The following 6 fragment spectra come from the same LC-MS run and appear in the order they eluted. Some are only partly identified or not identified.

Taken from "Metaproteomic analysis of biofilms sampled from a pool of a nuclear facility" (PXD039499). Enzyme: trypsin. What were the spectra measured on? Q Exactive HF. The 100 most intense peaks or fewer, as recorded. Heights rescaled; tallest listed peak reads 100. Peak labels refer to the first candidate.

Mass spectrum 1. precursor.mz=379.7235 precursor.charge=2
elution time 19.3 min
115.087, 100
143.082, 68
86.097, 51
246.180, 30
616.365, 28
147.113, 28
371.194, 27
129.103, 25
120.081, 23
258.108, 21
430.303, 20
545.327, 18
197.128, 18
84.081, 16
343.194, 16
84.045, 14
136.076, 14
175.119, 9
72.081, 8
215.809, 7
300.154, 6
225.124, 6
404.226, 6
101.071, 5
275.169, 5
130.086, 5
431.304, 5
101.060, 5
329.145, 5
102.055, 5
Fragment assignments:
| m/z | ion |
|---|---|
| 72.08 | imm(V) |
| 84.08 | imm(K-NH3) |
| 86.10 | imm(L/I) |
| 115.09 | a2 |
| 129.10 | y1-H2O |
| 130.09 | y1-NH3 |
| 143.08 | b2 |
| 147.11 | y1 |
| 246.18 | y2 |
| 258.11 | int(AAD) |
| 300.15 | int(DAL) |
| 329.15 | b4 |
| 371.19 | int(ADAL) |
| 430.30 | y4 |
| 431.30 | y4+i |
| 545.33 | y5 |
| 616.37 | y6 |
Putative peptide: AAADALVK
Match confidence: fairly high, 90%
Matched intensity: 78%
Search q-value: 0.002
Order not shown by the fragments: A5-L6

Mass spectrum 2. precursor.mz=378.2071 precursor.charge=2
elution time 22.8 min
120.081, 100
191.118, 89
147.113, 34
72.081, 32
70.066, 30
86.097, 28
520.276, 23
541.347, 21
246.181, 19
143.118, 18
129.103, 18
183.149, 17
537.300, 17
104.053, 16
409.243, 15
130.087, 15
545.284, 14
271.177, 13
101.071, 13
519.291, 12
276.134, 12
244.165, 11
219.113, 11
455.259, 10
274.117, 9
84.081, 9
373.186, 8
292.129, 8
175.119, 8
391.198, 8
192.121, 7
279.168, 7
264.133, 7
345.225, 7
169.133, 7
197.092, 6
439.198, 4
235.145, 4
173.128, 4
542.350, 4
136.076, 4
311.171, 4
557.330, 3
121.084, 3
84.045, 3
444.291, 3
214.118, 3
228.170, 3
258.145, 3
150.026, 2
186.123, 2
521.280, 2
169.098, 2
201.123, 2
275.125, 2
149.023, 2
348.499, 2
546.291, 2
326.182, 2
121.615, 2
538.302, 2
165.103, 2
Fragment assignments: -
Putative peptide: no reliable match

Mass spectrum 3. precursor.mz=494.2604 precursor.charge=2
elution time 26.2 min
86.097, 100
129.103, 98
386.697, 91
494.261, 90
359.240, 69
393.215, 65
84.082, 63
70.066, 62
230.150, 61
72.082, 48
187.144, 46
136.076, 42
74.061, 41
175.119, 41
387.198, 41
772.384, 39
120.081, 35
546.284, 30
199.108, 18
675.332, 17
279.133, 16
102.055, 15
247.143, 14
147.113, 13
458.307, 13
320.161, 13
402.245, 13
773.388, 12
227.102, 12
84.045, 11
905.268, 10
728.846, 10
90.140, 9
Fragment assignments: -
Putative peptide: not identified

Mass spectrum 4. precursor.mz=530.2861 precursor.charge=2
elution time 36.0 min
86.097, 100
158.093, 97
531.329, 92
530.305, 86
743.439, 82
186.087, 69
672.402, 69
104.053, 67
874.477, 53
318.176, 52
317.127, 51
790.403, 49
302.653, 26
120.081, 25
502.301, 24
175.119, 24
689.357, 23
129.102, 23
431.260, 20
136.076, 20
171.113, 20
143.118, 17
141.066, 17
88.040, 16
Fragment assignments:
| m/z | ion |
|---|---|
| 86.10 | imm(L/I) |
| 104.05 | imm(M) |
| 129.10 | y1-H2O |
| 143.12 | int(GL-CO) |
| 158.09 | a2 |
| 171.11 | int(GL) |
| 186.09 | b2 |
| 317.13 | b3 |
| 318.18 | y4 |
| 431.26 | y5 |
| 502.30 | y6 |
| 672.40 | y8 |
| 743.44 | y9 |
| 874.48 | y10 |
Putative peptide: NAMAGLALGGGK
Match confidence: fairly high, 95%
Matched intensity: 66%
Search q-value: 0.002
Order not shown by the fragments: N1-A2, G5-L6, G9-K12

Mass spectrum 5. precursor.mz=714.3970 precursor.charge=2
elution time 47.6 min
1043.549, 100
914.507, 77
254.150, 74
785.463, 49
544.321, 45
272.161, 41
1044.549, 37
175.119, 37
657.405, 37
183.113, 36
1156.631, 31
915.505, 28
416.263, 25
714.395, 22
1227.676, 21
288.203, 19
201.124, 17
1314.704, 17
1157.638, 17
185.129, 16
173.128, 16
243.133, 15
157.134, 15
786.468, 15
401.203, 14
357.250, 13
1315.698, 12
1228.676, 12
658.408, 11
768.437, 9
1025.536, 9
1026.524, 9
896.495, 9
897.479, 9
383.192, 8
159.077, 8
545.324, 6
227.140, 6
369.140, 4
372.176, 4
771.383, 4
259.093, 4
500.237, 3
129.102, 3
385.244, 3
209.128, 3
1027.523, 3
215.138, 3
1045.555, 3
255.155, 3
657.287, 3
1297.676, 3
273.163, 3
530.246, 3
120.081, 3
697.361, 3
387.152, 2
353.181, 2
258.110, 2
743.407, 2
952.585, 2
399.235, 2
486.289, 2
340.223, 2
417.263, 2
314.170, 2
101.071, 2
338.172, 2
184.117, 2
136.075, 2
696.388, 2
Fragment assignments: -
Putative peptide: unknown

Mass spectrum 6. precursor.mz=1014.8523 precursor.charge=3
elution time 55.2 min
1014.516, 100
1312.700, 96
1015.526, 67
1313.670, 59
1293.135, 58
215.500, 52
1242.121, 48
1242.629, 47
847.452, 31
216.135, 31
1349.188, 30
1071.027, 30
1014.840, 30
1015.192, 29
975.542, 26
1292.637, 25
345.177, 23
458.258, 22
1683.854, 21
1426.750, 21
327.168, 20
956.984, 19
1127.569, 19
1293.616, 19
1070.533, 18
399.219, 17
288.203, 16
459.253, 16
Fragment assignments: -
Putative peptide: no confident match